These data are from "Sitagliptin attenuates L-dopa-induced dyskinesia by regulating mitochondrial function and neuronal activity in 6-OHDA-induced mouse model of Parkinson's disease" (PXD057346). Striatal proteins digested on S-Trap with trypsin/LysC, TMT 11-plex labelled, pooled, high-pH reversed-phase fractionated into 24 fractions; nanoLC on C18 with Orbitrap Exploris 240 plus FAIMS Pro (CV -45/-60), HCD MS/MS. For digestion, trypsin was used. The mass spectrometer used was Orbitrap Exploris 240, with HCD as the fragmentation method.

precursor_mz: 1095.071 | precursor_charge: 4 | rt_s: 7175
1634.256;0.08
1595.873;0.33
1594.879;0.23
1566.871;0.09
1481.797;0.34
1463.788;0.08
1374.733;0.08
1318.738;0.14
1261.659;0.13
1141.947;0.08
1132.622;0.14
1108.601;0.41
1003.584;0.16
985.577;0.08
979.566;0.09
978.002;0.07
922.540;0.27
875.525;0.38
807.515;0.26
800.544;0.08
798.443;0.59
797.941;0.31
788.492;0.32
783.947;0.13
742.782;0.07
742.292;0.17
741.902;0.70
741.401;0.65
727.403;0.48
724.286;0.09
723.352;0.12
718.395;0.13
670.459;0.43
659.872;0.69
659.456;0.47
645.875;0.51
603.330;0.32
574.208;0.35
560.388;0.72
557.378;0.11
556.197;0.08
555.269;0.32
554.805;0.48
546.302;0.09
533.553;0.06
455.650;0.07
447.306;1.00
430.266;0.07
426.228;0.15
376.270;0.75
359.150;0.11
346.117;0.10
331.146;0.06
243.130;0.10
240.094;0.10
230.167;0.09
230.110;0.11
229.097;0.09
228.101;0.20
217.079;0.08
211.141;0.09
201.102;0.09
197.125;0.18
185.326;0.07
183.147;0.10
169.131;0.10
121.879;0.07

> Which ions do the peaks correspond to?
169.13: internal-PV-CO
183.15: internal-PL-CO
197.13: internal-PV
201.10: internal-PM-CO
211.14: internal-PL
217.08: internal-SE
229.10: internal-PM
230.11: internal-TQ
230.17: whole tag
243.13: internal-LE
346.12: internal-TED
359.15: internal-TQE
376.27: y1
426.23: internal-PVTQ
447.31: y2
554.81: b8^2+
555.27: internal-PVTQE
557.38: b3
560.39: y3
574.21: internal-PMTED
603.33: b9^2+
659.46: y4
659.87: b10^2+
670.46: b4
741.40: b11^2+
741.90: b11^2+ iso1
788.49: y5
797.94: b12^2+
798.44: b12^2+ iso1
807.52: b5
875.53: y6
922.54: b6
979.57: b7
985.58: y7-H2O
1003.58: y7
1108.60: b8
1132.62: y8
1261.66: y9
1318.74: b10
1463.79: b11-H2O
1481.80: b11
1594.88: b12
1595.87: b12 iso1

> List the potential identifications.
[TMT6plex]-LTLLHN[Deamidated]GEPLYIPVTQEPAPMTEDLLEEQSEVLAK[TMT6plex]
P(correct): 99%

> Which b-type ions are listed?
b3, b4, b5, b6, b7, b8, b9, b10, b11 and b12.

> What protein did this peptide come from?
Rab3 GTPase-activating protein catalytic subunit (Rab3gap1, Q80UJ7), residues 626 to 660.

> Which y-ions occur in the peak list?
y1, y2, y3, y4, y5, y6, y7, y8 and y9.

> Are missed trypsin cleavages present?
Count: 0.